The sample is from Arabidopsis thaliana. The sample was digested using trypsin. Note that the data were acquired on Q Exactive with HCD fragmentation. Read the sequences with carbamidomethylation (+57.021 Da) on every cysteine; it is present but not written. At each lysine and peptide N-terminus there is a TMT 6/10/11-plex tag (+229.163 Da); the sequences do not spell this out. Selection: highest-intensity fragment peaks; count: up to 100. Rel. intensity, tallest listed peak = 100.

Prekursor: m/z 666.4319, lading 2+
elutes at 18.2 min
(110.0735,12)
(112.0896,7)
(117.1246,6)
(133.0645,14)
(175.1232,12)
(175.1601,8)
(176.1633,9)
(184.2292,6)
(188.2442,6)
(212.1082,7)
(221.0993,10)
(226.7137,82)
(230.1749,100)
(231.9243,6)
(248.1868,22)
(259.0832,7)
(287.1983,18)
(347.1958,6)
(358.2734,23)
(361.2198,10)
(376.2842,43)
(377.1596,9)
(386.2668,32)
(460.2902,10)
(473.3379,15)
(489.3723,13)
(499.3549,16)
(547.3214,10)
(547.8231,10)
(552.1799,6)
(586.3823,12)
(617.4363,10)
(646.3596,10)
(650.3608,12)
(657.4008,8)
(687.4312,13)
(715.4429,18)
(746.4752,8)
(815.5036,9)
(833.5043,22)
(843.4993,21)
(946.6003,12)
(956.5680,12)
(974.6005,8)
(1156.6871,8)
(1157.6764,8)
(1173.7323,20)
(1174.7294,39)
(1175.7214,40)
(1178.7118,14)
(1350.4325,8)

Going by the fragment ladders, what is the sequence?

Precursor m/z 666.4319, charge 2+, neutral mass 1330.849 Da.

y-ion ladder, read starting at the C-terminus, from H2O plus a proton (19.018):
y1 376.2842: +357.2664 = K(+229.16)
y2 489.3723: +113.0881 = L/I
y3 617.4363: +128.0640 = Q
y4 746.4752: +129.0389 = E
y5 833.5043: +87.0291 = S
y6 946.6003: +113.0960 = L/I
Whole peptide (MH+) minus the last y ion: 385.26 = a gap that could be R, or G + V, after taking off the terminal +229.16

Here is the b series, read from the N-terminus and starting from a proton (1.007):
b1 287.1983: +286.1910 = G with the terminal +229.16
b2 386.2668: +99.0685 = V
b3 499.3549: +113.0881 = L/I
b4 586.3823: +87.0274 = S
b5 715.4429: +129.0606 = E
b6 843.4993: +128.0564 = Q
b7 956.5680: +113.0687 = L/I
Going from the last b ion to the whole peptide (MH+ minus water): 357.28 = K(+229.16)

Answer: the peptide is GVISEQIK, with calculated mass 1330.823 Da. The steps do not tell L from I, so the letters chosen there are not shown by the ladders.

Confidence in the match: 99%
What each peak is:
  230.1749 cleaved tag
  287.1983 b1
  358.2734 a2
  376.2842 y1
  386.2668 b2
  489.3723 y2
  499.3549 b3
  586.3823 b4
  617.4363 y3
  687.4312 a5
  715.4429 b5
  746.4752 y4
  815.5036 y5-H2O
  833.5043 y5
  843.4993 b6
  946.6003 y6
  956.5680 b7